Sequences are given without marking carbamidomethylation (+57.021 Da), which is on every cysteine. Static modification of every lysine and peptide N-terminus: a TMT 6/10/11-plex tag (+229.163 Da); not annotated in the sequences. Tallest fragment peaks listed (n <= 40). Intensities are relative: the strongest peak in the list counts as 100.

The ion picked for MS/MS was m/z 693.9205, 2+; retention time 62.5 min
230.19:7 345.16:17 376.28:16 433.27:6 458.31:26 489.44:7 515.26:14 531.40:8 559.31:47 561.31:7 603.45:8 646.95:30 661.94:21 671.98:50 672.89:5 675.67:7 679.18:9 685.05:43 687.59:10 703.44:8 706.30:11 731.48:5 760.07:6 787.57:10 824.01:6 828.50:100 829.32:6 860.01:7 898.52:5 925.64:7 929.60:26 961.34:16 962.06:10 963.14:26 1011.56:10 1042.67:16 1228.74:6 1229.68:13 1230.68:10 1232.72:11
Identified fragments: 376.28 = y1; 489.44 = y2; 603.45 = y3; 731.48 = y4; 828.50 = y5; 929.60 = y6; 1042.67 = y7; 345.16 = b1; 458.31 = b2; 559.31 = b3; 898.52 = b6; 1011.56 = b7; 531.40 = a3; 685.05 = prec-H2O 2+; 829.32 = y5 13C
Candidate sequences:
  DLTPQNLK	99%
Theoretical neutral mass: 1385.8284 Da | Precursor error: -1.4 ppm | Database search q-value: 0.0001 | Protein match: ATP-sensitive inward rectifier potassium channel 15 (KCNJ15, Q99712) | Taxon: Homo sapiens | Observed mass: 1385.826 Da | Order taken from the database: none

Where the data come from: The sample comes from Homo sapiens. The proteins were cleaved with trypsin. Run on Orbitrap Fusion Lumos, fragmented with CID. Fragment tolerance: 0.5 m/z.